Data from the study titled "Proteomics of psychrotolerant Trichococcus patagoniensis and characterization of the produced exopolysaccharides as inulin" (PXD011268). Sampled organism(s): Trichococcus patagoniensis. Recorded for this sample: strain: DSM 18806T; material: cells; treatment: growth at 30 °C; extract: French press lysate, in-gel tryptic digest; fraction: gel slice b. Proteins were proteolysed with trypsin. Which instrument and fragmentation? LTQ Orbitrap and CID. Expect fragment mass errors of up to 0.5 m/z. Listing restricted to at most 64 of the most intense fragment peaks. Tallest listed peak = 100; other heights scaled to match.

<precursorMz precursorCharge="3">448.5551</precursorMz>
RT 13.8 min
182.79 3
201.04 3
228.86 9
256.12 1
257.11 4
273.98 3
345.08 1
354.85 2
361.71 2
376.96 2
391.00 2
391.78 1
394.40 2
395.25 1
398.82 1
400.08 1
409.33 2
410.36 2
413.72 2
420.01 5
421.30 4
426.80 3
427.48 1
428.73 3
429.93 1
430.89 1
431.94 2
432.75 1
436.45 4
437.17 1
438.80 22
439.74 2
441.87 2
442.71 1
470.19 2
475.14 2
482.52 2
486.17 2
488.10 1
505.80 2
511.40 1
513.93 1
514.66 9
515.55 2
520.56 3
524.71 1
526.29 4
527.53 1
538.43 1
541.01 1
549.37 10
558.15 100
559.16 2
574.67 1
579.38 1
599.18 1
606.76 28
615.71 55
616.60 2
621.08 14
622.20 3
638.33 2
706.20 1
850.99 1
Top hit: LDSGDM(ox)AYISKK
Match confidence: 99%
Mods: oxidation on M6 | Chemical formula: C57H94N14O21S | Calculated mass: 1342.6439 Da | Precursor mass error: -0.3 ppm | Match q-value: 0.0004 | Neutral mass: 1342.643 Da
Identified fragments: 201.04 is a2; 228.86 is b2; 257.11 is y2-H2O; 428.73 is y7++; 470.19 is b5-H2O; 486.17 is y8++; 514.66 is y9++; 526.29 is b10-H2O++; 549.37 is y10-H2O++; 558.15 is y10++; 606.76 is y11-H2O++; 615.71 is y11++